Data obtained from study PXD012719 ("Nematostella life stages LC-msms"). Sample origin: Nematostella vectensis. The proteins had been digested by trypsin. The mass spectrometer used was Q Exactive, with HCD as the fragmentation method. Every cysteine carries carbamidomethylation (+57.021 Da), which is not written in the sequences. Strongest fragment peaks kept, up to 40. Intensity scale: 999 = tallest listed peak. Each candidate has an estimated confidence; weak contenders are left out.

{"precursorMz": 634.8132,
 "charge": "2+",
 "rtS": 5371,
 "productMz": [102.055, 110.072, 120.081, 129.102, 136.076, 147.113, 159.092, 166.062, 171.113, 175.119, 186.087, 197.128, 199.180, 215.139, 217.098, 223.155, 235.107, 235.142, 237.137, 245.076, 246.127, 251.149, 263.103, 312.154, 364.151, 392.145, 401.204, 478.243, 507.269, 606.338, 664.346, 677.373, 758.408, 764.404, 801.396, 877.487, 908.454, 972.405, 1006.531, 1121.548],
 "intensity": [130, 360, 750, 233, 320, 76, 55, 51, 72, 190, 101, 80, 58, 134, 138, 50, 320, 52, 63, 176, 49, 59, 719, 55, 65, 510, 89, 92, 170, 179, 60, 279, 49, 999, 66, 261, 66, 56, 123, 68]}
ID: FDEISAVNFAR (prob. 90%)
Chemical formula: C57H85N15O18
Mass error: -6.2 ppm
Bonds covered: 8 of 10
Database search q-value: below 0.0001
Protein: FACT complex subunit SSRP1 (NEMVEDRAFT_v1g110962, A7SAG6)
Precursor neutral mass: 1267.612 Da
Order not shown by the fragments: N8-A10
Fragment assignments: imm E 102.055, imm F 120.081, internal AV 171.113, y1 175.119, a2 235.107, internal DE 245.076, b2 263.103, a3 364.151, b3 392.145, internal EISA 401.204, y4 507.269, y5 606.338, y6 677.373, y7 764.404, y8 877.487, y9 1006.531, y10 1121.548